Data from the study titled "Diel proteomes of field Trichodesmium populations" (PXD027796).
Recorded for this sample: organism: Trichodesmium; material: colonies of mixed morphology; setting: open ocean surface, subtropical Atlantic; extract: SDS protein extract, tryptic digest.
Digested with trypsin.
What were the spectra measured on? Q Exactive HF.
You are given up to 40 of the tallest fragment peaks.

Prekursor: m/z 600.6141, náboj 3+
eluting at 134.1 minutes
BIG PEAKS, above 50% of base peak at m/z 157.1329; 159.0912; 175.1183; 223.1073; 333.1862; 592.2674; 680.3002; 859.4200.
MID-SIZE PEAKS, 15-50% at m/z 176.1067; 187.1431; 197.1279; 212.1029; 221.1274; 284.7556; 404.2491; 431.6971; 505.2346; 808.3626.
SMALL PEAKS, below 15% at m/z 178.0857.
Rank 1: AIQQPALDYWSGDSAR plus a sodium ion in place of a proton (+21.982 Da), site not determined (low)
Precursor neutral mass: 1798.820 Da
Fragment assignments:
175.1183 → y1 +R
333.1862 → y3 +SA
505.2346 → y5 +GD
592.2674 → y6 +S
680.3002 → y12++
808.3626 → y14++ +QQ
859.4200 → b8
157.1329 → a2
159.0912 → imm W